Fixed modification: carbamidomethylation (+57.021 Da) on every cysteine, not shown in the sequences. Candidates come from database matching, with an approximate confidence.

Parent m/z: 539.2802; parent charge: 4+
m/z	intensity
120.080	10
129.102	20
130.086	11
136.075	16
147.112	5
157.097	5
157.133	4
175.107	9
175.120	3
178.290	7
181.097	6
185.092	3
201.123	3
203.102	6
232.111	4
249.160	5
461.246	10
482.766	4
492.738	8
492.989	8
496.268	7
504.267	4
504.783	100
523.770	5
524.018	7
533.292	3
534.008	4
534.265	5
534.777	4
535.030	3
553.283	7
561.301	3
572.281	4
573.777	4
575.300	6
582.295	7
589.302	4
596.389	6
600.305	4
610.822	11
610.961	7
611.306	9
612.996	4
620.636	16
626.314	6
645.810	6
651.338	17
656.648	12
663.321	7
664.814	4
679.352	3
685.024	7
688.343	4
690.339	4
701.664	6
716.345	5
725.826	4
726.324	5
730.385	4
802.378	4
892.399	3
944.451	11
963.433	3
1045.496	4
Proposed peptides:
1) TTDLSCKKPDPPRTPSTPR - 0.90
Elemental formula: C90H152N28O31S; Calculated mass: 2153.0899 Da; Error: +0.8 ppm; Cleavages seen: 7 of 18; Protein match: Transcription elongation factor A protein 2 (Tcea2, Q9QVN7); Position in protein: 106-124; Precursor neutral mass: 2153.092 Da; Order not shown by the fragments: S5-K8, P9-D10, P11-P18
Peak annotations:
120.080	10	?
129.102	20	?
130.086	11	?
136.075	16	?
147.112	5	?
157.097	5	?
157.133	4	?
175.107	9	a2
175.120	3	y1
178.290	7	?
181.097	6	?
185.092	3	b2-H2O
201.123	3	?
203.102	6	b2
232.111	4	?
249.160	5	?
461.246	10	?
482.766	4	?
492.738	8	?
492.989	8	?
496.268	7	y9-NH3++
504.267	4	?
504.783	100	y9++
523.770	5	?
524.018	7	?
533.292	3	?
534.008	4	?
534.265	5	?
534.777	4	p-H2O++++
535.030	3	p-H2O++++ 13C
553.283	7	?
561.301	3	?
572.281	4	?
573.777	4	b10++
575.300	6	y15+++
582.295	7	?
589.302	4	?
596.389	6	?
600.305	4	?
610.822	11	y11++
610.961	7	?
611.306	9	?
612.996	4	y16+++
620.636	16	?
626.314	6	?
645.810	6	?
651.338	17	y17+++
656.648	12	?
663.321	7	?
664.814	4	?
679.352	3	?
685.024	7	y18+++
688.343	4	?
690.339	4	?
701.664	6	?
716.345	5	?
725.826	4	?
726.324	5	?
730.385	4	?
802.378	4	?
892.399	3	?
944.451	11	?
963.433	3	?
1045.496	4	?

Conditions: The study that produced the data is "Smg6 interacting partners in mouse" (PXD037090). The sample comes from Mus musculus. Sample conditions: material: chromatoid body from testis; genotype: Smg6 germ-cell conditional knockout (Ngn3-Cre); extract: DDX4 immunoprecipitation (chromatoid body isolation). The digestion used trypsin. The mass spectrometer used was LTQ Orbitrap Elite, with HCD as the fragmentation method.